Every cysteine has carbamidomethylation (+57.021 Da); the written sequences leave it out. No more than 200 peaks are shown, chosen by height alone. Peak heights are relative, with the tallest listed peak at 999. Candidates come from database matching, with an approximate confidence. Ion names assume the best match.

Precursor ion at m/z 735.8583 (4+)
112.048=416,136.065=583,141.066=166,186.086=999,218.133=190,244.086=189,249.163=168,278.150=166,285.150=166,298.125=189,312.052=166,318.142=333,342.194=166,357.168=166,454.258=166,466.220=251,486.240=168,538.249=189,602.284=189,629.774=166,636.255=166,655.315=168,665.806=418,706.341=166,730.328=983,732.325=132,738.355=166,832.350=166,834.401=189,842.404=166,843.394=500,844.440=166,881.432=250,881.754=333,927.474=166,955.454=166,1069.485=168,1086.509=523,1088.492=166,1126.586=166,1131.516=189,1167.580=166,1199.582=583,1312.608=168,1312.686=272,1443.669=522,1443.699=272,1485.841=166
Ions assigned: [(278.15, "y2"), (730.33, "y6"), (843.39, "y7"), (486.24, "y8^2"), (1086.51, "y9"), (1199.58, "y10"), (1312.69, "y11"), (881.43, "y24^3"), (186.09, "b2"), (1069.49, "y19-NH3^2"), (1312.61, "y24-H2O^2")]
Suggested sequence: ANLPGYLGNCHSSGTVILDQLGEEHMK, probable
Modified residues: only the fixed ones
Formula: C125H198N36O42S2
Calculated monoisotopic mass: 2939.3906 Da
Precursor mass error: +4.6 ppm
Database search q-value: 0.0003
Species: Escherichia coli

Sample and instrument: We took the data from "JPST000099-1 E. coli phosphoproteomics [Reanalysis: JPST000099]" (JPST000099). Sample: Escherichia coli. The sample: extract: phosphopeptide enrichment. Digest: trypsin. Data were collected on TripleTOF 5600.